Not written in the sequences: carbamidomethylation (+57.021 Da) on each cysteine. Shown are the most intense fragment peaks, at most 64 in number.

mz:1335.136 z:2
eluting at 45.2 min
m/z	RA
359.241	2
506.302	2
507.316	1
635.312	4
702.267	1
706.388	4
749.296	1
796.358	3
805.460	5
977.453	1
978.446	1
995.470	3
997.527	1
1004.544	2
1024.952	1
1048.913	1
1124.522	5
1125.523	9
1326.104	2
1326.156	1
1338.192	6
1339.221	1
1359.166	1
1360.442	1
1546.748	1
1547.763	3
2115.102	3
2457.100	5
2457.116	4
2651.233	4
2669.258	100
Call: LVYCVCSLEPEEGEAQVEAFLAR
ID confidence: highly likely, 90%
Modifications: only the fixed ones | Formula: C116H181N29O39S2 | Theoretical neutral mass: 2668.2513 Da | Backbone bonds with an ion: 9 of 22 | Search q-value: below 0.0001 | Protein match: 16S rRNA m5C methyltransferase RsmB (rsmB, A0A0H3C582) | Protein positions: 355-377 | Neutral mass: 2668.257 Da | Order taken from the database: L1-V2, Y3-V5, C6-L8, P10-E14, A15-Q16, E18-A19, L21-R23
Annotated peaks:
| m/z | ion |
|---|---|
| 359.24 | y3 |
| 506.30 | y4 |
| 706.39 | y6 |
| 805.46 | y7 |
| 1004.54 | y9 |
| 2457.10 | y21 |
| 635.31 | b5 |
| 995.47 | b8 |
| 1124.52 | b9 |
| 977.45 | b8-H2O |
| 1326.10 | parent-H2O++ |
| 2669.26 | parent |

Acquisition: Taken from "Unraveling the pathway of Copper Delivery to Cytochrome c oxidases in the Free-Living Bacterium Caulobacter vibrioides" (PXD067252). Sample organism: Caulobacter vibrioides NA1000. Recorded for this sample: strain: NA1000; material: whole cells. Cleaved with trypsin. Spectra were acquired on timsTOF Pro.